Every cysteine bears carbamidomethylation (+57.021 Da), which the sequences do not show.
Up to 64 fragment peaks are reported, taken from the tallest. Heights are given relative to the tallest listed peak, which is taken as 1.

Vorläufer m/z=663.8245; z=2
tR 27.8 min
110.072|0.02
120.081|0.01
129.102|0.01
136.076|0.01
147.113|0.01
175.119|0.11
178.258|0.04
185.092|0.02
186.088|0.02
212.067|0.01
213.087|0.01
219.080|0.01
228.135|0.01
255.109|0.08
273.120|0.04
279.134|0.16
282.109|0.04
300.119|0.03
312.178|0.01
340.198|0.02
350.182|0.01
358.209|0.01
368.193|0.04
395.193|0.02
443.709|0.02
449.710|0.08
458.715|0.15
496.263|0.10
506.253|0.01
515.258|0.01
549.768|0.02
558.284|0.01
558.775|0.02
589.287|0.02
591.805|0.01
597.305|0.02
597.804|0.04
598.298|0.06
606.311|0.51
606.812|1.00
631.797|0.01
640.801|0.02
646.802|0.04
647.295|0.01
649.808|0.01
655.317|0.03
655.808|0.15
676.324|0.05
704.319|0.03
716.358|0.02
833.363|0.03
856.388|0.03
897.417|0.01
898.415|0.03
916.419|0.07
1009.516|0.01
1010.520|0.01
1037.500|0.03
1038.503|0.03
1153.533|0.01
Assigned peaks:
mz,ion
175.12,y1 +R
312.18,y2 +H
496.26,y4 +PS
606.31,y11^2
213.09,b2 +DP
300.12,b3 +S
897.42,y8-NH3
1009.52,y9-H2O
597.31,y11-H2O^2
597.80,y11-NH3^2
282.11,b3-H2O
395.19,b4-H2O
185.09,a2
655.32,precursor-NH3^2
110.07,H immonium
1010.52,y9-H2O iso1
Peptide candidates:
1. DPSLPGLEPSHR with a sodium ion in place of a proton (+21.982 Da); the site is not settled | 0.90
Protein match: Acyl-CoA dehydrogenase family member 10 (ACAD10, Q6JQN1) | Position in protein: 373-384 | Species: Homo sapiens | Neutral mass: 1325.634 Da

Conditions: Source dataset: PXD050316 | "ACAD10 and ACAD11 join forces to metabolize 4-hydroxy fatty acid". Material from Homo sapiens was analysed. Protein cleavage by trypsin. Recorded with HCD fragmentation (instrument: Orbitrap Fusion Lumos).